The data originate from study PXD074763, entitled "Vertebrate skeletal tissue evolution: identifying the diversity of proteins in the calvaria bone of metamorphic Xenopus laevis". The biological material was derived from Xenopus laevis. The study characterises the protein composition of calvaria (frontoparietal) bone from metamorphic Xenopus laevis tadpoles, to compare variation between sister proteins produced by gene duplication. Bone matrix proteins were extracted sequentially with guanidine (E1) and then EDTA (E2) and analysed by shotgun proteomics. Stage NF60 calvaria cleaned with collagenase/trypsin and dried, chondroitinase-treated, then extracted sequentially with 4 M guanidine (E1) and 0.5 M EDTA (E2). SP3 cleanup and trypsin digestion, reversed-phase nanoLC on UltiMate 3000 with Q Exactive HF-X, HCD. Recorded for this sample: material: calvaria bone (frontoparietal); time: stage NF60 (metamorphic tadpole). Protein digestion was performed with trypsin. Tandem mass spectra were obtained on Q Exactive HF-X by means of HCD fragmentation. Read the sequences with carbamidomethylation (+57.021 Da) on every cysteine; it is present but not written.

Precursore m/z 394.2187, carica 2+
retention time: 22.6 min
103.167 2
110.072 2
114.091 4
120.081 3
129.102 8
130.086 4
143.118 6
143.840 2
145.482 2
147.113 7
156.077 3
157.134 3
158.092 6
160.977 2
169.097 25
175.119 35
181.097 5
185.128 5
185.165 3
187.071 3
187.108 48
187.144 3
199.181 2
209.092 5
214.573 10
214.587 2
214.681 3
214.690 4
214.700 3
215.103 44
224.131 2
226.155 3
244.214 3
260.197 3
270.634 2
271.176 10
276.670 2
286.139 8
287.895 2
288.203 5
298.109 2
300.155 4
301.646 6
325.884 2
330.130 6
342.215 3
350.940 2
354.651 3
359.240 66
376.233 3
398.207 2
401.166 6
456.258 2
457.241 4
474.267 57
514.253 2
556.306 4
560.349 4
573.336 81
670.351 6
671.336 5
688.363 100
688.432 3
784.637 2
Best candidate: VDVDALR
Estimated confidence: 99%
Could also be: none in contention
Modified residues: none; Error: -0.9 ppm; Intensity explained: 76%; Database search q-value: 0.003; Measured neutral mass: 786.423 Da; Stretches of unproven order: none
Identified fragments:
AL-CO internal	157.134
y1-NH3	158.092
y1	175.119
AL internal	185.128
DA internal	187.071
a2	187.108
b2	215.103
y2-NH3	271.176
VDA internal	286.139
y2	288.203
DAL internal	300.155
DVD internal	330.130
y3-NH3	342.215
y3	359.240
DVDA internal	401.166
y4-H2O	456.258
y4-NH3	457.241
y4	474.267
y5-NH3	556.306
y5	573.336
y6-H2O	670.351
y6-NH3	671.336
y6	688.363